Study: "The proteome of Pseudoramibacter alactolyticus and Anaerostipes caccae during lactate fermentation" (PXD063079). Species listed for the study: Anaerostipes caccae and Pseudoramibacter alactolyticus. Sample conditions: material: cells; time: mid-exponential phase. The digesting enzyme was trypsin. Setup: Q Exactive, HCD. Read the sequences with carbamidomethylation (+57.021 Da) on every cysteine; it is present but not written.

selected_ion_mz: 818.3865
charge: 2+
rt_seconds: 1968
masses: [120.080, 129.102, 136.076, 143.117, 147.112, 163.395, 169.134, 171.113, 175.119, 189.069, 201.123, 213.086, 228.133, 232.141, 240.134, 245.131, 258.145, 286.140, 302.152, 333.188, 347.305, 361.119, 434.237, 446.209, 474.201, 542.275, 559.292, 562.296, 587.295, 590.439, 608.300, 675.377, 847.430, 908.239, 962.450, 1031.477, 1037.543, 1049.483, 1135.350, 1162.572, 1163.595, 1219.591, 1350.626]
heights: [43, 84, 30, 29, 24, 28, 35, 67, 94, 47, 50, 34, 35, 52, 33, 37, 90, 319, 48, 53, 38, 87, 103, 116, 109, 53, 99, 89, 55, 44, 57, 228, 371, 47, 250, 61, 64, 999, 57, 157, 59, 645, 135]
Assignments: 175.119 y1, 232.141 y2, 333.188 y3, 434.237 y4, 562.296 y5, 675.377 y6, 847.430 y8, 962.450 y9, 1049.483 y10, 1162.572 y11, 1219.591 y12, 1350.626 y13, 286.140 b3, 474.201 b5, 587.295 b6, 1031.477 y10-H2O, 258.145 a3, 446.209 a5, 559.292 a6, 143.117 int. GI-CO, 171.113 int. GI, 189.069 int. MG, 201.123 int. IS, 245.131 int. IM, 302.152 int. IMG
Possible peptides: {"GDIMGISDGDIQTTGR": "99%"}
Modifications: none
Monoisotopic mass: 1634.7570 Da
Mass error: +0.9 ppm
Share of listed intensity explained: 83%
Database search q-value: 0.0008
Neutral mass: 1634.758 Da
Order not fixed by the main ion series: G1-I3, G9-D10